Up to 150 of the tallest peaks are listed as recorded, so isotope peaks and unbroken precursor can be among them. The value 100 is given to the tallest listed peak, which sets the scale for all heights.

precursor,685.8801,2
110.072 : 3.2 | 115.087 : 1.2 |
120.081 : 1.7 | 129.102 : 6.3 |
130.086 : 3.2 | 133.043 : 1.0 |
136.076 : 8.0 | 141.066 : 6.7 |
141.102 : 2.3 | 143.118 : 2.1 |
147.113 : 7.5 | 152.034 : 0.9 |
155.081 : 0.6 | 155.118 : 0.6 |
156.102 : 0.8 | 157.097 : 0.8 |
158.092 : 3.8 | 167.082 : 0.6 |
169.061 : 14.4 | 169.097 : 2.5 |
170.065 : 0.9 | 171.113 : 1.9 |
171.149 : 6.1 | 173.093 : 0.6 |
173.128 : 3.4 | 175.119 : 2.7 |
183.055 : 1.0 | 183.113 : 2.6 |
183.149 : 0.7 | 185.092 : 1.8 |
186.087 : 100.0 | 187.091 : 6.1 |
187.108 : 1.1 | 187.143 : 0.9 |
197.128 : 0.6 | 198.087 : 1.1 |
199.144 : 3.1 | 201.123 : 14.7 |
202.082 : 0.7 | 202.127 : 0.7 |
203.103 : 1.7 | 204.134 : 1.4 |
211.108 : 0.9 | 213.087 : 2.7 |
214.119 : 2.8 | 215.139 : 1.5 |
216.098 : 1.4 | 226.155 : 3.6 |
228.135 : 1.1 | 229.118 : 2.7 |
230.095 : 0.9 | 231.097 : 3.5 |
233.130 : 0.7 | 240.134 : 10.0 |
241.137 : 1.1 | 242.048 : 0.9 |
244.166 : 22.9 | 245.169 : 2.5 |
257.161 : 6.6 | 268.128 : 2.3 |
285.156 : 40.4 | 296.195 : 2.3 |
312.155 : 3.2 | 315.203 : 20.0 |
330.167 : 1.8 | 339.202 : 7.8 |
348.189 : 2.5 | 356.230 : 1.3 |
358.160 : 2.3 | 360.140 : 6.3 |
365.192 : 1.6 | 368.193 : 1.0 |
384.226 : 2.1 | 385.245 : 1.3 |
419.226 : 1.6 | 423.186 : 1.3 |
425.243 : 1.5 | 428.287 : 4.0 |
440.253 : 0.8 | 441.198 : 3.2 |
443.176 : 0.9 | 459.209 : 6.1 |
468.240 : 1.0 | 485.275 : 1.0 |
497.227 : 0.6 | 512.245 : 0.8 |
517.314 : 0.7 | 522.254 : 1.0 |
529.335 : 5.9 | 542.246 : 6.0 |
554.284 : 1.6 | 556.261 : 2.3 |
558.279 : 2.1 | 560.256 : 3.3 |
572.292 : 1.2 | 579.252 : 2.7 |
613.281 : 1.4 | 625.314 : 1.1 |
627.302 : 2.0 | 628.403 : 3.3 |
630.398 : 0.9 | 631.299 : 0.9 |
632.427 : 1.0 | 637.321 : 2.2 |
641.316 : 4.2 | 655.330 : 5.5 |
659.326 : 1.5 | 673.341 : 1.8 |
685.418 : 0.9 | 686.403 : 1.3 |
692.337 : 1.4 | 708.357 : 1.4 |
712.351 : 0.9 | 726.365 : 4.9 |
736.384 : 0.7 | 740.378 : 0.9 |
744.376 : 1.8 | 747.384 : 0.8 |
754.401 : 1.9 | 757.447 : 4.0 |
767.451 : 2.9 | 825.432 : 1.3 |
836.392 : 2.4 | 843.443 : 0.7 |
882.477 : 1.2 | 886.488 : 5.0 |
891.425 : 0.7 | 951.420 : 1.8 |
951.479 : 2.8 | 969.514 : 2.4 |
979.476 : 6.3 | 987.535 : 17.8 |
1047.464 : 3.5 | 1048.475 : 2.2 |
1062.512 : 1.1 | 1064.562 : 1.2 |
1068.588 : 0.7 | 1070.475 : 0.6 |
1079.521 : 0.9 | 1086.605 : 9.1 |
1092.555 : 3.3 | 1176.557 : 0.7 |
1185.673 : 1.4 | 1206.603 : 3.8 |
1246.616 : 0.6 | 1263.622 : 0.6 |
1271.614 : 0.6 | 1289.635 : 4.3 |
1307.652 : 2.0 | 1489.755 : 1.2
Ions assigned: [(147.113, "y1"), (244.166, "y2"), (315.203, "y3"), (428.287, "y4"), (529.335, "y5"), (628.403, "y6"), (757.447, "y7"), (886.488, "y8"), (987.535, "y9"), (1086.605, "y10"), (1185.673, "y11"), (186.087, "b2"), (285.156, "b3"), (384.226, "b4"), (485.275, "b5"), (129.102, "y1-H2O"), (130.086, "y1-NH3"), (226.155, "y2-H2O"), (1068.588, "y10-H2O"), (169.061, "b2-NH3"), (268.128, "b3-NH3"), (468.240, "b5-NH3"), (158.092, "a2"), (257.161, "a3"), (356.230, "a4"), (141.102, "internal AP-CO"), (169.097, "internal AP"), (171.149, "internal VV-CO"), (173.128, "internal VT-CO"), (183.113, "internal VT-H2O"), (187.143, "internal TI-CO"), (197.128, "internal TI-H2O"), (199.144, "internal VV"), (201.123, "internal VT"), (203.103, "internal TE-CO"), (211.108, "internal EV-H2O"), (213.087, "internal TE-H2O"), (214.119, "internal NV"), (215.139, "internal TI"), (229.118, "internal EV"), (231.097, "internal TE"), (312.155, "internal VTE-H2O"), (330.167, "internal VTE"), (358.160, "internal EEV"), (360.140, "internal TEE"), (385.245, "internal VTIA"), (459.209, "internal VTEE"), (170.065, "b2-NH3 M+1"), (187.091, "b2 M+1"), (202.127, "internal VT M+1"), (245.169, "y2 M+1")]
Leading candidate: ANVVTEEVTIAPK
P(correct): 99%
Other possibilities: none
PTMs: none | Chemical formula: C60H103N15O21 | Error: +0.3 ppm | Explained intensity: 66% | Neutral mass: 1369.746 Da | Residues whose order the peaks leave open: A1-N2

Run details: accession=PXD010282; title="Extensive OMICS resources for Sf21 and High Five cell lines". Species listed for the study: Spodoptera frugiperda and Trichoplusia ni. The sample was digested using trypsin. Note that fragments of known charge are reported as if singly charged.